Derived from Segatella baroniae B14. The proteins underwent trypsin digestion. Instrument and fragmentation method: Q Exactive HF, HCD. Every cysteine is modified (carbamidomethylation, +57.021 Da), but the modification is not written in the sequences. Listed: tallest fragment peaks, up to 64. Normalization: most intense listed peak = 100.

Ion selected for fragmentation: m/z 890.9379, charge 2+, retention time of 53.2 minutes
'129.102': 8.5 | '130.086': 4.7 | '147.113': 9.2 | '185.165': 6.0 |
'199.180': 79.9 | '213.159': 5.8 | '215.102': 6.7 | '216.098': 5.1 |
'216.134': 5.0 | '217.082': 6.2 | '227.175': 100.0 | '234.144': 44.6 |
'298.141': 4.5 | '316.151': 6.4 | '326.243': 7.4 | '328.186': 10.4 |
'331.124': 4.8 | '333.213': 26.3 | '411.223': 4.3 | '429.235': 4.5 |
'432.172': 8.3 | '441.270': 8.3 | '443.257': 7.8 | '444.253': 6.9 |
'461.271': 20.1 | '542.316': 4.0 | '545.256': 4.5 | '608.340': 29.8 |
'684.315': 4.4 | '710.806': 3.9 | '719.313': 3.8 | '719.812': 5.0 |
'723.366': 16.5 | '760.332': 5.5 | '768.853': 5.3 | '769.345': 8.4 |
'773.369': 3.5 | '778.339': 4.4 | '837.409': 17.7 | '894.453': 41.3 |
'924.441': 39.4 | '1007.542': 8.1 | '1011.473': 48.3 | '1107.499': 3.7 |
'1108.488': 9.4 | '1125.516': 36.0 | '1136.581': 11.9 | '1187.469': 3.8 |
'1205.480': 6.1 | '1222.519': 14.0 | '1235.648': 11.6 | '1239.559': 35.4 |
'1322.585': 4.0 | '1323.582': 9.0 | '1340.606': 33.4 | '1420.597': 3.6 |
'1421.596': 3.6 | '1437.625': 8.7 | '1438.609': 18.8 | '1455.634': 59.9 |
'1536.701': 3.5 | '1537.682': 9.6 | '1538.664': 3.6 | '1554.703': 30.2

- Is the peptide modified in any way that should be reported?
  No, nothing to report.

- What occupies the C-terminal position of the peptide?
  The residue is lysine (K).

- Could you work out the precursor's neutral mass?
  That works out to 1779.861 Da: (m/z − 1.00728) × 2.

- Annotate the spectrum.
  147.113: y1+ | 234.144: y2+ | 333.213: y3+ | 461.271: y4+ | 608.340: y5+ | 723.366: y6+ | 837.409: y7+ | 924.441: y8+ | 1011.473: y9+ | 1125.516: y10+ | 1239.559: y11+ | 1340.606: y12+ | 1455.634: y13+ | 1554.703: y14+ | 227.175: b2+ | 326.243: b3+ | 441.270: b4+ | 542.316: b5+ | 129.102: y1-H2O+ | 130.086: y1-NH3+ | 216.134: y2-H2O+ | 443.257: y4-H2O+ | 1107.499: y10-H2O+ | 1108.488: y10-NH3+ | 1322.585: y12-H2O+ | 1323.582: y12-NH3+ | 1437.625: y13-H2O+ | 1438.609: y13-NH3+ | 719.313: y13-H2O++ | 719.812: y13-NH3++ | 1536.701: y14-H2O+ | 1537.682: y14-NH3+ | 768.853: y14-H2O++ | 769.345: y14-NH3++ | 199.180: a2+ | 185.165: int(LV-CO) | 213.159: int(LV) | 215.102: int(VD) | 216.098: int(TN) | 217.082: int(DT) | 298.141: int(VDT-H2O) | 316.151: int(VDT) | 328.186: int(LVD) | 331.124: int(DTN) | 429.235: int(LVDT)

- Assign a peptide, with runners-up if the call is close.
  ILVDTNNSSNDFQVSK, 99%
Probably co-isolated: TSQDIVEIPIHNGSGGR (2+, m/z 890.45): 432.172: b4+ | 545.256: b5+ | 684.315: y7+ | 773.369: b7+ | 894.453: y9+ | 1007.542: y10+ | 1136.581: y11+ | 1235.648: y12+